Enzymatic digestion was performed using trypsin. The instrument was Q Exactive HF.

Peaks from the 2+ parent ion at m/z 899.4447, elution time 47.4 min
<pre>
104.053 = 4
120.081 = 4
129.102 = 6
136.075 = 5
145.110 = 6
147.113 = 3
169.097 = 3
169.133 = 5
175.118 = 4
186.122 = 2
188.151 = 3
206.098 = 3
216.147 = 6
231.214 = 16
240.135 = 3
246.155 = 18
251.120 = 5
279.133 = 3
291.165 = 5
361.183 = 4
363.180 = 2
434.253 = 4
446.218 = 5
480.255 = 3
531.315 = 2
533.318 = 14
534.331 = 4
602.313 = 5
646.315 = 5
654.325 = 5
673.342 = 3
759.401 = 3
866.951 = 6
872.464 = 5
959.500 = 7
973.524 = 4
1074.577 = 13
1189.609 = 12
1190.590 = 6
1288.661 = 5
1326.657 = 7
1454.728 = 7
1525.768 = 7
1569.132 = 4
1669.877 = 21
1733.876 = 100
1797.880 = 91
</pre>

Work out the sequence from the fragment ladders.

The precursor ion (m/z 899.4447, charge 2+) has a neutral mass of 1796.875 Da.

y series (read from the C-terminus; start 19.018, water plus a proton):
y1 175.118: +156.100 = R
y2 246.155: +71.037 = A
y3 361.183: +115.028 = D
y(n) 646.315: +285.132 = a gap that may be E + R, or V + W (this step gives no order)
y(n) 759.401: +113.086 = L/I
y(n) 973.524: +214.123 = a gap that may be L/I + T (this step gives no order)
y(n) 1074.577: +101.053 = T
y(n) 1189.609: +115.032 = D
y(n) 1288.661: +99.052 = V
From the end of the y ladder to the whole peptide (MH+): 509.22 = an unread stretch

b series | from N-terminus | start H+ (1.007):
b1 216.147: +215.140 = A with the terminal +144.10
b2 363.180: +147.033 = M(+15.99)

Given the precursor mass, the b ion at 363.180 and the y ion at 1288.661 break bonds that are 147.05 apart: M(+15.99)

Result: [iTRAQ4plex]-AM[Oxidation]M[Oxidation]VDT{214.123}L{285.132}DAR, incomplete where a mass is shown. L stands for leucine or isoleucine, which have the same mass.

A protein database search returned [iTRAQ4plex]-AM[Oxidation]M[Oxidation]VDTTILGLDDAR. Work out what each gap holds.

TI accounts for the 214.123 gap (calc. 214.132).
GLD accounts for the 285.132 gap (calc. 285.132).
Calculated mass 1796.877 Da; observed 1796.875 Da.

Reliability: 99%
Peak assignments:
104.053: M immonium
145.110: whole tag
175.118: y1
188.151: a1
216.147: b1
246.155: y2
361.183: y3
363.180: b2
446.218: b3-CH4SO
646.315: y6
759.401: y7
973.524: y9
1074.577: y10
1189.609: y11
1288.661: y12
1797.880: p